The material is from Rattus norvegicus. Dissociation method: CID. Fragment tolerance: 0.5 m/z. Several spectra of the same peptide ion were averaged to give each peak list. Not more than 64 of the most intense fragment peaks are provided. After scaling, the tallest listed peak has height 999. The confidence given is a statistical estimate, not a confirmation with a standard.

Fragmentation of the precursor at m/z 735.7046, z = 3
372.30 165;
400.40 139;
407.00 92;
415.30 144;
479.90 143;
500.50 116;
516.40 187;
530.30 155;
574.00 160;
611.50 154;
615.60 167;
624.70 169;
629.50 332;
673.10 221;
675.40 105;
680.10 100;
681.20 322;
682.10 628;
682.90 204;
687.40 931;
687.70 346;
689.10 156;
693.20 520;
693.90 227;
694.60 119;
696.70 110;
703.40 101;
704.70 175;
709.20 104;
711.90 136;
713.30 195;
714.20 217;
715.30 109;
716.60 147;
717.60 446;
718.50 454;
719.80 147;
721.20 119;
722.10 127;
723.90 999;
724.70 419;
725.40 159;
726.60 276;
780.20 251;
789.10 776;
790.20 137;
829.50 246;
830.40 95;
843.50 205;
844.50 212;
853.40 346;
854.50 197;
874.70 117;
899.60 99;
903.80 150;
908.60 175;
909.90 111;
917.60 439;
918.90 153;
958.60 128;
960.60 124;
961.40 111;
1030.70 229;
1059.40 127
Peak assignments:
372.30,y3 +PKK
500.50,y4 +K
629.50,y5 +E
843.50,y7 +VD
689.10,y12++
903.80,y16++
693.20,y18+++ +RD
400.40,b3 +KRD
829.50,b7
415.30,b7++
682.10,b12++
789.10,b14++ +VD
853.40,b15++ +E
917.60,b16++ +K
479.90,b8++ or y8++
530.30,b9++ or y9++
574.00,y10++ or b10++
624.70,y11++ or b11++
958.60,y8 or b8
1059.40,b9 or y9
830.40,b7 isotope
Proposed sequence: KRDGKEDETSTDVDEKPKK
Probability correct: 0.99
Also possible: none
Modifications: none
Chemical formula: C90H153N27O37
Bonds covered: 7 of 18
Organism: Rattus norvegicus